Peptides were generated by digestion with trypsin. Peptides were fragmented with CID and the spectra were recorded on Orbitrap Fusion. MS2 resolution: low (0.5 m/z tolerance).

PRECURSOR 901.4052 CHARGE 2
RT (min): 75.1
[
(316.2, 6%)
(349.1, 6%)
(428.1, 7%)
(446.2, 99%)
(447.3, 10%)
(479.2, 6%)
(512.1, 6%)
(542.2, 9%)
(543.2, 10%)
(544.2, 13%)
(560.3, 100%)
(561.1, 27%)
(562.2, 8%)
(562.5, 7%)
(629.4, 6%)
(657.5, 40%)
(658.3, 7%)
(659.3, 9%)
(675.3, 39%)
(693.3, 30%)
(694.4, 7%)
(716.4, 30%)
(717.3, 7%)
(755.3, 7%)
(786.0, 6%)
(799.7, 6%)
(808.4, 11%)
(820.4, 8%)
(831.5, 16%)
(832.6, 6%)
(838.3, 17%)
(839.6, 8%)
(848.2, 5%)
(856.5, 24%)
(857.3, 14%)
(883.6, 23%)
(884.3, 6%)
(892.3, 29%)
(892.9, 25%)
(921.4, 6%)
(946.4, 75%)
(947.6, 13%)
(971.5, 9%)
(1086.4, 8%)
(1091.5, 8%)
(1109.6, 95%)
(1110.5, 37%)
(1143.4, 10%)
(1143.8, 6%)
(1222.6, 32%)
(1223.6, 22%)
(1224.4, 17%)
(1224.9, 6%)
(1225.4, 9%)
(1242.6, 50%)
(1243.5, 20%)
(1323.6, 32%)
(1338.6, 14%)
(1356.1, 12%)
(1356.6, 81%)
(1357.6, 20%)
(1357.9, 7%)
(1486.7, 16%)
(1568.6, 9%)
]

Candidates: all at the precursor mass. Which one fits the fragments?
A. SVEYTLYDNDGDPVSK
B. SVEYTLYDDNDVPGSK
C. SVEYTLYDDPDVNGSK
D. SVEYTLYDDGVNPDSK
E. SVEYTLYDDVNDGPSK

Answer: D
Matches (b and y ions) = 14 for A, 15 for B, 15 for C, 22 for D and 15 for E.

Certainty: almost certain
What each peak is:
y3	349.1
y4	446.2
y5	560.3
y6	659.3
y7	716.4
y8	831.5
y9	946.4
y10	1109.6
y11	1222.6
y12	1323.6
y13	1486.7
y14^2	808.4
b3	316.2
b4	479.2
b6	693.3
b7	856.5
b8	971.5
b9	1086.4
b10	1143.4
b11	1242.6
b12	1356.6
b14	1568.6
y5-H2O	542.2
y5-NH3	543.2
y10-H2O	1091.5
b6-H2O	675.3
b7-H2O	838.3
b12-H2O	1338.6
precursor-H2O^2	892.3
y4 M+1	447.3
y5 M+1	561.1
b6 M+1	694.4
y7 M+1	717.3
y8 M+1	832.6
b7 M+1	857.3
y9 M+1	947.6
y10 M+1	1110.5
y11 M+1	1223.6
b11 M+1	1243.5
b12 M+1	1357.6